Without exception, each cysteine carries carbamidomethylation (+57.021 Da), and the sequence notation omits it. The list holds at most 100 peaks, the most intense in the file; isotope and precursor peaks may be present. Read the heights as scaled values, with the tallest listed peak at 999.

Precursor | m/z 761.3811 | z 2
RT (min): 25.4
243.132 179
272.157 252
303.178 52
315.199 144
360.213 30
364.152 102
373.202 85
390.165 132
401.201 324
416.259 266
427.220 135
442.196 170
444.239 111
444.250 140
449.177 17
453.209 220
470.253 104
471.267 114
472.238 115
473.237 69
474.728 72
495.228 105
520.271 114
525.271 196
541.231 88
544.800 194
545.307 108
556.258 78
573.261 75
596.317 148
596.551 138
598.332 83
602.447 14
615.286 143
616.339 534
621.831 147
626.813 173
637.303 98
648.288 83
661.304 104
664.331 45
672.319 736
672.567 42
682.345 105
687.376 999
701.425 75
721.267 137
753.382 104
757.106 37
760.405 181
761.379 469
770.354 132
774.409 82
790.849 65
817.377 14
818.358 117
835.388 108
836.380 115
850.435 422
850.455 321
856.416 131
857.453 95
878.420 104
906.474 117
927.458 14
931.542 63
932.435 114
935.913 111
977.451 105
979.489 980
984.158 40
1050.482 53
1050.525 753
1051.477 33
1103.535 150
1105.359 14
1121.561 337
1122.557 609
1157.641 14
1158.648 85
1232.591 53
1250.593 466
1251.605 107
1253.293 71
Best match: TGIEAAEYAAELQR
Confidence: firm
Close rivals: nothing close
PTMs: none
Formula: C65H104N18O24
Monoisotopic mass: 1520.7471 Da
Precursor mass error: +0.4 ppm
Backbone bonds with an ion: 11 of 13
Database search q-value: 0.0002
Observed mass: 1520.748 Da
Order not shown by the fragments: T1-G2, Q13-R14
Ion assignments: y6 = 687.376 | y8 = 979.489 | y9 = 1050.525 | b7 = 672.319 | y5 = 616.339 | parent++ = 761.379 | y11 = 1250.593 | y7 = 850.435 | y10 = 1121.561 | b4 = 401.201 | y3 = 416.259 | b3 = 272.157 | b6-H2O = 525.271 | int. IE = 243.132 | y10-H2O = 1103.535 | b5 = 472.238 | b8 = 835.388 | y11 iso1 = 1251.605 | y12++ = 682.345 | b10 = 977.451 | int. AEY = 364.152 | y5-H2O = 598.332 | b5 iso1 = 473.237 | y11-H2O = 1232.591 | y2 = 303.178 | b8-H2O = 817.377

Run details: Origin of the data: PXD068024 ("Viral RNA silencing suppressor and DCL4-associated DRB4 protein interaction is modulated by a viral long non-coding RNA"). The analysed material came from Nicotiana benthamiana. Sample details: material: leaf; treatment: TurboID-EYFP-p14 (bait); extract: streptavidin enrichment of biotinylated proteins; dose: 200 µM biotin; time: 40 h post-infiltration plus 6 h biotin; method: timsTOF Pro 2, DDA. Proteins were proteolysed with trypsin.